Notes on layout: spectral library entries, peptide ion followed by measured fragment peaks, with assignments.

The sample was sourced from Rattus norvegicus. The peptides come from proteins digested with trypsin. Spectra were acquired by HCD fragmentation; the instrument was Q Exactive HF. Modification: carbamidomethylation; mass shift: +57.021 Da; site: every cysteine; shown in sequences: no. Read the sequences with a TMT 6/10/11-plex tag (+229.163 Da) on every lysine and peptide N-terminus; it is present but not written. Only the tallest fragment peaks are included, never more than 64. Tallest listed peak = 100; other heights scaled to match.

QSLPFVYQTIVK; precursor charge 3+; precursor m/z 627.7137
101.07|17(immonium Q) 102.06|8
110.07|9 120.08|28(immonium F)
136.08|66(immonium Y) 159.09|8
169.13|13 175.12|7
181.10|8 183.15|6
186.09|6 187.14|6
197.13|6 212.10|12
217.13|6(int. PF-CO) 230.17|31(intact tag)
245.13|6(int. PF) 248.18|6
257.13|6 292.13|14(int. YQ)
328.20|14 358.23|5(b1)
375.17|14 376.28|77(y1)
400.27|5(y5-H2O++) 445.26|10(b2)
451.27|6 473.33|35
475.35|100(y2) 488.26|9
489.36|6 507.32|21
509.32|16 530.35|5(a3)
545.28|6 545.78|13
558.35|55(b3) 588.43|26(y3)
601.34|10 620.40|6
621.41|7 622.41|9
629.37|7 658.36|6
689.48|39(y4) 729.40|16
748.42|8 749.41|10
750.44|7 774.48|9(a5)
798.50|6 799.52|7(y5-H2O)
802.47|61(b5) 805.43|18
806.43|27 817.53|9(y5)
842.48|8 873.55|8(a6)
901.54|58(b6) 971.53|13
999.40|6 1002.56|6
1064.60|12(b7) 1096.49|5
P(correct): 99%

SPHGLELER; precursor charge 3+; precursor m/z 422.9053
102.06|5(immonium E) 110.07|100(immonium H)
112.09|6(immonium R-NH3) 115.09|3
116.07|3 136.08|4
143.12|10(int. GL-CO) 146.06|4
158.09|8(y1-NH3) 171.11|6(int. GL)
175.12|41(y1) 193.63|20
215.14|3(int. LE-CO) 217.06|5
217.08|7 217.10|4
217.83|5 217.87|5
230.17|15(intact tag) 243.13|7(int. LE)
248.18|5 254.17|4
262.16|49 269.12|3
275.66|3 276.16|42(b3++)
276.66|7 287.14|5(y2-NH3)
287.19|3 289.21|4(a1)
290.67|4 300.16|7(int. GLE)
304.16|6(y2) 304.67|35(b4++)
310.71|3 317.20|44(b1)
329.24|3 347.22|4
352.26|13 361.21|5(b5++)
376.28|9 384.24|26
386.25|4 390.58|19
396.59|5 400.22|3(y3-NH3)
414.26|14(b2) 417.25|19(y3)
425.74|9(b6++) 427.23|4(y7++)
459.25|3 505.32|3
507.81|3 523.32|4(a3)
528.28|5(y4-H2O) 529.27|3(y4-NH3)
546.29|32(y4) 551.31|5(b3)
558.31|4 608.34|5(b4)
659.37|15(y5) 699.38|3
716.39|64(y6) 853.45|5(y7)
P(correct): 99%

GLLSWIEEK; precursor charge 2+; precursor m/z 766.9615
101.07|10 102.06|8(immonium E)
110.07|13 120.08|43
133.06|11 136.08|16
159.09|7(immonium W) 173.06|8
175.12|14 175.16|7
176.16|8 183.15|7
216.85|8 216.88|19
223.01|7 230.17|100(intact tag)
248.18|8 287.19|18(b1)
343.26|7 372.28|15(a2)
376.28|89(y1) 400.28|45(b2)
433.30|19 447.31|15
456.34|6 489.36|7
491.32|7 504.34|12
505.32|36(y2) 513.36|43(b3)
561.36|12 600.39|36(b4)
603.31|11 634.36|37(y3)
650.35|10 674.43|7
709.38|13 731.40|12
737.36|7 738.38|17
747.45|28(y4) 748.43|15
751.38|6 757.45|11
757.96|25(precursor-H2O++) 763.40|11
786.47|25(b5) 788.47|7
812.94|6 899.56|20(b6)
905.97|11 907.44|9
923.46|7 933.52|23(y5)
941.49|10 1020.56|37(y6)
1028.60|19(b7) 1133.66|21(y7)
1157.64|14(b8) 1175.65|6
1246.72|8(y8) 1303.75|15
1374.78|25 1375.79|57
P(correct): 99%